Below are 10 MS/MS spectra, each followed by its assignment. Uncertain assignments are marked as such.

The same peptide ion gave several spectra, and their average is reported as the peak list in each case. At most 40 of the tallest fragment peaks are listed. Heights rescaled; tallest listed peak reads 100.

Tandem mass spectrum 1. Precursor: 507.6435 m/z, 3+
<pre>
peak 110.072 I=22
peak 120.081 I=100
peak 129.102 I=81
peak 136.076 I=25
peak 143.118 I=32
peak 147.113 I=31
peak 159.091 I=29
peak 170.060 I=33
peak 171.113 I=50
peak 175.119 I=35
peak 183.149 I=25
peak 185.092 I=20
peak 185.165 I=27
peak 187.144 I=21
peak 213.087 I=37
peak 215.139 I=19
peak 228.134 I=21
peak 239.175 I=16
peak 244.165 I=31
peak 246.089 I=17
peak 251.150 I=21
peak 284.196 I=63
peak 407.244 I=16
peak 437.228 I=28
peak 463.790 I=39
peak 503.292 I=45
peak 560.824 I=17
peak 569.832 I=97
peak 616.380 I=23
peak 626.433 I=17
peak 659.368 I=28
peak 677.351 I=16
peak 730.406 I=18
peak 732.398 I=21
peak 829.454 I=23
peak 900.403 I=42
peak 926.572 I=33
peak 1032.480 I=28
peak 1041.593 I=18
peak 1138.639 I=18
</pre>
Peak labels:
m/z 147.113: y1
m/z 244.165: y2
m/z 626.433: y5
m/z 926.572: y9
m/z 463.790: y9++
m/z 1041.593: y10
m/z 1138.639: y11
m/z 569.832: y11++
m/z 171.113: b2
m/z 284.196: b3
m/z 129.102: y1-H2O
m/z 560.824: y11-H2O++
m/z 143.118: a2
Possible identities:
1. LGIVPDSGGVLRLPK: 99%
Elemental formula: C69H121N19O19

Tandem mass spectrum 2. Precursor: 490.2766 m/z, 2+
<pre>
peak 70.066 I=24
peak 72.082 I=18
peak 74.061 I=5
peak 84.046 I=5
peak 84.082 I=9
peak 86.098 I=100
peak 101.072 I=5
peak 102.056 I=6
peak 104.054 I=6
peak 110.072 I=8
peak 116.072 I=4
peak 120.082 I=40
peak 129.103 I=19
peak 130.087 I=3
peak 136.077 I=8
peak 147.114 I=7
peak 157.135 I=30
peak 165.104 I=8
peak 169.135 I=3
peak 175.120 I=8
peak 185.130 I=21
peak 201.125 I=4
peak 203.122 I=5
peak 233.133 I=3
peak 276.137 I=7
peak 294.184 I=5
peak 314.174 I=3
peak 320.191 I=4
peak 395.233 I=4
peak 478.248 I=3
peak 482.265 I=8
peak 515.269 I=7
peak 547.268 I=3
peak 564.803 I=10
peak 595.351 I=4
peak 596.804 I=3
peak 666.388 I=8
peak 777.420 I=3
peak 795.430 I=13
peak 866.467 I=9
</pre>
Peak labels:
m/z 147.114: y1
m/z 294.184: y2
m/z 395.233: y3
m/z 482.265: y4
m/z 595.351: y5
m/z 666.388: y6
m/z 795.430: y7
m/z 866.467: y8
m/z 185.130: b2
m/z 314.174: b3
m/z 129.103: y1-H2O
m/z 130.087: y1-NH3
m/z 777.420: y7-H2O
m/z 157.135: a2
m/z 201.125: internal LS
m/z 74.061: imm T
m/z 84.046: imm E-H2O
m/z 84.082: imm K-NH3
m/z 86.098: imm L/I
m/z 102.056: imm E
m/z 120.082: imm F
Possible identities:
1. LAEALSTFK: 99%
Elemental formula: C45H74N10O14

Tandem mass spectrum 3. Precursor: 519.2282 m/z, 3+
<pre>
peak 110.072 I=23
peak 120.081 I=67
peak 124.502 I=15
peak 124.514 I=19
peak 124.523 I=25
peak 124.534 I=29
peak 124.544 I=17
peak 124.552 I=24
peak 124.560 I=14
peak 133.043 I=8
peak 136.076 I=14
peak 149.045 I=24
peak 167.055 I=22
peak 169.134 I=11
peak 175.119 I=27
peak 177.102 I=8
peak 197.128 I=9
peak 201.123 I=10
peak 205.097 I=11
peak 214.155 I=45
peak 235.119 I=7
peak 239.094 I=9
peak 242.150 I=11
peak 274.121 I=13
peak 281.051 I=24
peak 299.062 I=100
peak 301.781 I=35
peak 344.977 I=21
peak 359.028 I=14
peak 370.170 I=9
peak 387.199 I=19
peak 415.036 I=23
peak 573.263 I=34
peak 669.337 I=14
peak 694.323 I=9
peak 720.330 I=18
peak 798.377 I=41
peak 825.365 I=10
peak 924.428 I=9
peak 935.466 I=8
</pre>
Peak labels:
m/z 175.119: y1
m/z 573.263: y5
m/z 720.330: y6
m/z 274.121: b2
m/z 370.170: y3-NH3
m/z 120.081: imm F
m/z 133.043: imm C(cam)
Possible identities:
1. LC[Carbamidomethyl]LGC[Carbamidomethyl]MTFGEPDR: 90%
Elemental formula: C64H102N18O21S3

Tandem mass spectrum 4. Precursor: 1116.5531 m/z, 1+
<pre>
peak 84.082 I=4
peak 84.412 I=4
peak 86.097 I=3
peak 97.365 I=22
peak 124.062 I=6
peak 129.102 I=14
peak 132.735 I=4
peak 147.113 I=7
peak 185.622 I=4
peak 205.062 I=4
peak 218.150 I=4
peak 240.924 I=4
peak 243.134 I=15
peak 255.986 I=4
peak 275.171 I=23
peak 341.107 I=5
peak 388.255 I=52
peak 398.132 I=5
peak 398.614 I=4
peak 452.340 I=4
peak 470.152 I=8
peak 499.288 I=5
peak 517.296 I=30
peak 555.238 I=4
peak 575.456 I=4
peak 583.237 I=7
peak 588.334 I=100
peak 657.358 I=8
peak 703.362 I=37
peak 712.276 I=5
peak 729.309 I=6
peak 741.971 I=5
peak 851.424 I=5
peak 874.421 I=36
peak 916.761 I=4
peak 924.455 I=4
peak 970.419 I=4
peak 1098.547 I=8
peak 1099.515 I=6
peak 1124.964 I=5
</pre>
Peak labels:
m/z 147.113: y1
m/z 218.150: y2
m/z 275.171: y3
m/z 388.255: y4
m/z 517.296: y5
m/z 588.334: y6
m/z 703.362: y7
m/z 874.421: y9
m/z 243.134: b2
m/z 729.309: b7
m/z 129.102: y1-H2O
m/z 499.288: y5-H2O
m/z 583.237: b6-NH3
m/z 712.276: b7-NH3
m/z 1098.547: precursor-H2O
m/z 84.082: imm K-NH3
m/z 86.097: imm L/I
Possible identities:
1. LEGNN[Deamidated]AELGAK: 90%
2. LEGN[Deamidated]NAELGAK: 5%
Elemental formula: C46H77N13O19

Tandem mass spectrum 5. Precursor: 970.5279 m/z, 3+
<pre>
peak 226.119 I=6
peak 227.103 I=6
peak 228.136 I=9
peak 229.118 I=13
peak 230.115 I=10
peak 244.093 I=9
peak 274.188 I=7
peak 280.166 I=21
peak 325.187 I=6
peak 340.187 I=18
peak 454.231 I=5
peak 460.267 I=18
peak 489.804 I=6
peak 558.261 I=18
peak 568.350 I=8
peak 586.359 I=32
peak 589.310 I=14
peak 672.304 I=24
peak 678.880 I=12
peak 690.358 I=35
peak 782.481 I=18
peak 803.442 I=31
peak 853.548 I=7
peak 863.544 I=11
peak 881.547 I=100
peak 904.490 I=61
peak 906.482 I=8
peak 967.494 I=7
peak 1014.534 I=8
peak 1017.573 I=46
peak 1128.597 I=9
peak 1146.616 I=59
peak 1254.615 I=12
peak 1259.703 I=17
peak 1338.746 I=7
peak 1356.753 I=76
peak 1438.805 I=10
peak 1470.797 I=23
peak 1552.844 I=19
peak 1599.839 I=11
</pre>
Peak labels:
m/z 274.188: y2
m/z 460.267: y3
m/z 589.310: y4
m/z 690.358: y5
m/z 803.442: y6
m/z 904.490: y7
m/z 1017.573: y8
m/z 1146.616: y9
m/z 1259.703: y10
m/z 1356.753: y11
m/z 678.880: y11++
m/z 586.359: b6
m/z 782.481: b8
m/z 881.547: b9
m/z 489.804: b10++
m/z 1438.805: b14
m/z 1128.597: y9-H2O
m/z 1338.746: y11-H2O
m/z 228.136: b5-H2O++
m/z 568.350: b6-H2O
m/z 863.544: b9-H2O
m/z 853.548: a9
m/z 340.187: internal PIE
m/z 558.261: internal PLSME
Possible identities:
1. KSLGSLPVVPLSMEN[Deamidated]PIELTLTEWVR: 99%
Elemental formula: C132H217N31O40S

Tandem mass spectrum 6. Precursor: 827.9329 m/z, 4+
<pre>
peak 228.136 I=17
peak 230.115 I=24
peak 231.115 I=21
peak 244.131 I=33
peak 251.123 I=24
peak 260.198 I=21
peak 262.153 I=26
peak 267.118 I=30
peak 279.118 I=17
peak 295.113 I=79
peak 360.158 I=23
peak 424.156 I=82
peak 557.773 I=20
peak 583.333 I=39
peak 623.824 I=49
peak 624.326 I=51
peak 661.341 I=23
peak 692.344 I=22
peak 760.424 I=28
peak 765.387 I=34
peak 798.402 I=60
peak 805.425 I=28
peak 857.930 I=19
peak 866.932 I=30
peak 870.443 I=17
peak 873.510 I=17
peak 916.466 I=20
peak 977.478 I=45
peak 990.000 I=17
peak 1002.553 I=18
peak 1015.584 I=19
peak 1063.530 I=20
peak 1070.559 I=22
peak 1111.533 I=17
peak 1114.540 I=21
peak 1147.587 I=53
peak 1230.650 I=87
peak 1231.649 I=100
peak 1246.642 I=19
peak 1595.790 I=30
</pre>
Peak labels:
m/z 262.153: y2
m/z 692.344: y6
m/z 805.425: y7
m/z 977.478: y9
m/z 1114.540: y10
m/z 557.773: y10++
m/z 1595.790: y15
m/z 798.402: y15++
m/z 866.932: y16++
m/z 916.466: y17++
m/z 990.000: y18++
m/z 1063.530: y19++
m/z 1147.587: y21++
m/z 765.387: y21+++
m/z 1015.584: b11
m/z 244.131: y4-NH3++
m/z 857.930: y16-H2O++
m/z 583.333: b13-H2O++
Possible identities:
1. KIAATLASTGTPAFFVHPAEALHGDLGMIESR: 90%
Elemental formula: C148H234N40O44S

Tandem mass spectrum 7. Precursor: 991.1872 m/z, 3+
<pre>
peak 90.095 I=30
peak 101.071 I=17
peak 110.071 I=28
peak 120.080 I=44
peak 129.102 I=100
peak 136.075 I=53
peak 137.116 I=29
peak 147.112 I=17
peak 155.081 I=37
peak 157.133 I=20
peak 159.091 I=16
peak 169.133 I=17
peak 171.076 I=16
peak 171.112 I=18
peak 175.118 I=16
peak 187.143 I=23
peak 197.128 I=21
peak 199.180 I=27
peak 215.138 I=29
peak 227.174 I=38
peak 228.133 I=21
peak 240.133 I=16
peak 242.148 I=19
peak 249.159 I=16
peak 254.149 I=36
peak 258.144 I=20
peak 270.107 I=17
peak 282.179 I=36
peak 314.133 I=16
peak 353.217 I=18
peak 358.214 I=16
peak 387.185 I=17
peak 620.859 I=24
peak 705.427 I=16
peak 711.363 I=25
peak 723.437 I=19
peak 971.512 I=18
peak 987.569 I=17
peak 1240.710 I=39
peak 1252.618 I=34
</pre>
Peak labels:
m/z 147.112: y1
m/z 987.569: y8
m/z 1240.710: y11
m/z 620.859: y11++
m/z 971.512: b10
m/z 129.102: y1-H2O
m/z 258.144: y2-H2O
m/z 387.185: y3-H2O
Possible identities:
1. KIAAGDTSNLGDTSTLADPGVVEKLLEEK: 60%

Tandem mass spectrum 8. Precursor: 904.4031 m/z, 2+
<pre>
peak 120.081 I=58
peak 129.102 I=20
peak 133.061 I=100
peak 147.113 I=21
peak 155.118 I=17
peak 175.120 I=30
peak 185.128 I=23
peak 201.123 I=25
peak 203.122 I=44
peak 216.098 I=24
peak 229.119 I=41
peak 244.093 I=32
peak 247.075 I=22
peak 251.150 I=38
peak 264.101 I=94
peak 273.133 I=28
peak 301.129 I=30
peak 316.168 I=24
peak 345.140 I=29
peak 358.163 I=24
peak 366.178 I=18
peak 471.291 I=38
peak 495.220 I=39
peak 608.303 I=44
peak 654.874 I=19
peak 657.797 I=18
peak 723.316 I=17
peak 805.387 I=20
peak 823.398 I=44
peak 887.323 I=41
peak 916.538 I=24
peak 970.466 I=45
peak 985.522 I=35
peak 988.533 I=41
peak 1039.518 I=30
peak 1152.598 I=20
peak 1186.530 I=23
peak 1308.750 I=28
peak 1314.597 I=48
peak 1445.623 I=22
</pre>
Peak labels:
m/z 133.061: y1
m/z 264.101: y2
m/z 251.150: b2
m/z 366.178: b3
m/z 495.220: b4
m/z 608.303: b5
m/z 823.398: b7
m/z 970.466: b8
m/z 1186.530: b10
m/z 1314.597: b11
m/z 657.797: b11++
m/z 1445.623: b12
m/z 723.316: b12++
m/z 247.075: y2-NH3
m/z 805.387: b7-H2O
m/z 201.123: internal IS
m/z 216.098: internal SQ
m/z 244.093: internal DQ
m/z 345.140: internal TDQ
m/z 358.163: internal DEI
m/z 120.081: imm F
Possible identities:
1. LHDEISQFTDQMVMN: 99%
Elemental formula: C76H118N20O27S2

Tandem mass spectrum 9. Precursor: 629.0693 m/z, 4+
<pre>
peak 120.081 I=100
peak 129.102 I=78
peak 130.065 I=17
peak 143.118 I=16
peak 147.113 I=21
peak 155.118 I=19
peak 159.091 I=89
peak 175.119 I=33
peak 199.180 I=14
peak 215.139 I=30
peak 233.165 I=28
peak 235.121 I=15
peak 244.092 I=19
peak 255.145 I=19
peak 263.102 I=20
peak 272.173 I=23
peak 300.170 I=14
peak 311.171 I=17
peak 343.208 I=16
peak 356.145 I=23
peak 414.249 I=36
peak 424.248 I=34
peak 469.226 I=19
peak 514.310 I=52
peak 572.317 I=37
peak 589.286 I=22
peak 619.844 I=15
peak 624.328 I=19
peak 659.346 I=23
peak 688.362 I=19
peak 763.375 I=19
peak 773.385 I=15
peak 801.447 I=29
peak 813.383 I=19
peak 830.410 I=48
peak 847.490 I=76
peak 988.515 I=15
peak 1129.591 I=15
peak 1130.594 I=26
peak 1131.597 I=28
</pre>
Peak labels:
m/z 175.119: y1
m/z 272.173: y2
m/z 343.208: y3
m/z 414.249: y4
m/z 572.317: y6
m/z 659.346: y7
m/z 773.385: y8
m/z 830.410: y9
m/z 255.145: y2-NH3
m/z 813.383: y9-NH3
m/z 215.139: a2
m/z 244.092: internal ADG
m/z 311.171: internal AAAP
m/z 356.145: internal PEE
m/z 469.226: internal PEEL
Possible identities:
1. LELM[Oxidation]KADGIN[Deamidated]PEELLGNSSAAAPR: 90%
Elemental formula: C106H177N29O39S

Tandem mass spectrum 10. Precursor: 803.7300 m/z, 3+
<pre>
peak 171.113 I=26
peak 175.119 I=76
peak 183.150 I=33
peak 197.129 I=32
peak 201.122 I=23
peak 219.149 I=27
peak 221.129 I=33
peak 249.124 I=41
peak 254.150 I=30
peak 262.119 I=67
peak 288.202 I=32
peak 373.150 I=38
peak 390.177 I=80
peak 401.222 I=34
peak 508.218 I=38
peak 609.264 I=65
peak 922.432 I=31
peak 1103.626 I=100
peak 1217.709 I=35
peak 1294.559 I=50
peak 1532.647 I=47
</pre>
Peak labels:
m/z 175.119: y1
m/z 508.218: y4
m/z 609.264: y5
m/z 922.432: y8
m/z 1294.559: y11
m/z 171.113: b2
Possible identities:
1. LGITFVFVTHDQEEALTMSDR: 90%
Elemental formula: C106H165N27O35S

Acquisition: Species of origin: Escherichia coli. Fragmented by HCD.